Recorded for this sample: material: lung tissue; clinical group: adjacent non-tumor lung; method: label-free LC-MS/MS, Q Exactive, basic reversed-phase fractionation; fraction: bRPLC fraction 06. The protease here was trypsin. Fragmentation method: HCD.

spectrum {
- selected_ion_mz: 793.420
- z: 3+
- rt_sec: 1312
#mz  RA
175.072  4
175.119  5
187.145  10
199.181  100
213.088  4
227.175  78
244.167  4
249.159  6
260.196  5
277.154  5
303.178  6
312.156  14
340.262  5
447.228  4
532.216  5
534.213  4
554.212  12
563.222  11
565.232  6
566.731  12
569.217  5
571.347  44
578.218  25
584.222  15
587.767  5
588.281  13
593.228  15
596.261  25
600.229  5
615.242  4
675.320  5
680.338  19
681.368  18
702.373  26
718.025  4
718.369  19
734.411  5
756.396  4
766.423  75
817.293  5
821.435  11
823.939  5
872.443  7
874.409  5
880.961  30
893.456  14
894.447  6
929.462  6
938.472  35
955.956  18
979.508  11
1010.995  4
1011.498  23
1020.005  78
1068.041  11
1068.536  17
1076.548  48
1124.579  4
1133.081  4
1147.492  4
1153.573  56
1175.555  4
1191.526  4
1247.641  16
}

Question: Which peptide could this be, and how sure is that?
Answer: LLIYDNN(deam)KRPSGIPDRFSGSK
Certainty: secure, 98%
Could also be: -

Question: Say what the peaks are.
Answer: a2 199.18, int PD 213.09, b2 227.18, int IY-CO 249.16, int IY 277.15, b3 340.26, y8²⁺ 447.23, y18³⁺ 680.34, y6 681.37, y13²⁺ 702.37, b13-H2O²⁺ 734.41, y14²⁺ 766.42, y15²⁺ 823.94, y16-NH3²⁺ 872.44, y16²⁺ 880.96, y8 893.46, y17-H2O²⁺ 929.46, y17²⁺ 938.47, y18-H2O²⁺ 1011.00, y18-NH3²⁺ 1011.50, y18²⁺ 1020.01, y19-NH3²⁺ 1068.04, y19-NH3²⁺ iso1 1068.54, y19²⁺ 1076.55, y20-NH3²⁺ 1124.58, y20²⁺ 1133.08, y12 1247.64